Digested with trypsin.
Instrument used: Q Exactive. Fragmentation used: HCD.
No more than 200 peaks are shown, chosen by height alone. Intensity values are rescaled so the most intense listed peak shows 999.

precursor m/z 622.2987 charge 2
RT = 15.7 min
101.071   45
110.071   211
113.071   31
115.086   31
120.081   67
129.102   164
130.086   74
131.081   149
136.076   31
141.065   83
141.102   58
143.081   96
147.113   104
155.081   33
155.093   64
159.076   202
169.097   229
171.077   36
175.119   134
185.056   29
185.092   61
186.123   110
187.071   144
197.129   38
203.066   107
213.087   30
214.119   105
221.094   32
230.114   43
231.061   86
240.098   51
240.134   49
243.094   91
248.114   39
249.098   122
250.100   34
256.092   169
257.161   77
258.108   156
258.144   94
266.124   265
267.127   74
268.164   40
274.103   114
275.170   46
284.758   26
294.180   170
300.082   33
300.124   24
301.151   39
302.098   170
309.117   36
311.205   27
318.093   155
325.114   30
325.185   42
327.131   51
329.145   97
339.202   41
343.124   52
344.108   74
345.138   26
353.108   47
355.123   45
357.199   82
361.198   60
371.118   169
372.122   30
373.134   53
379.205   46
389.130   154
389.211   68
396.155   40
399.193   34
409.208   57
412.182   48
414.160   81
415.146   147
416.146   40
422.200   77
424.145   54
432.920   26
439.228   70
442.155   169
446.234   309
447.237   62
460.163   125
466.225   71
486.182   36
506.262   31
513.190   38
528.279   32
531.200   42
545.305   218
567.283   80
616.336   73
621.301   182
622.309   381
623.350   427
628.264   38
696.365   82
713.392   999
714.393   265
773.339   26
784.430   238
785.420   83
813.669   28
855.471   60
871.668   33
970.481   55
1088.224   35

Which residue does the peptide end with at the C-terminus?
K (lysine).

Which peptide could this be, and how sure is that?
ASDDAAPAVGNQK (prob. 0.99)

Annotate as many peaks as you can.
101.07 immonium Q
115.09 int AA-CO
129.10 y1-H2O
130.09 y1-NH3
131.08 a2
141.07 b2-H2O
141.10 int AP-CO
143.08 int AA
147.11 y1
159.08 b2
169.10 int AP
185.06 int SD-H2O
187.07 int DA
203.07 int SD
231.06 int DD
240.13 int AAP
256.09 b3-H2O
257.16 y2-H2O
258.11 int DAA
258.14 y2-NH3
268.16 int PAV
274.10 b3
275.17 y2
300.08 int SDD-H2O
302.10 int DDA
318.09 int SDD
325.19 int PAVG
339.20 int APAV
357.20 y7++
371.12 b4-H2O
372.12 b4-H2O M+1
373.13 int DDAA
389.13 b4
389.21 y3
439.23 int PAVGN
442.16 b5-H2O
446.23 y4
447.24 y4 M+1
460.16 b5
513.19 b6-H2O
528.28 y5-NH3
531.20 b6
545.31 y5
567.28 int PAVGNQ
616.34 y6
628.26 b7
696.37 y7-NH3
713.39 y7
714.39 y7 M+1
784.43 y8
855.47 y9
970.48 y10

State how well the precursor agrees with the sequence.
The computed m/z is 622.2993; the error is therefore -1.0 ppm.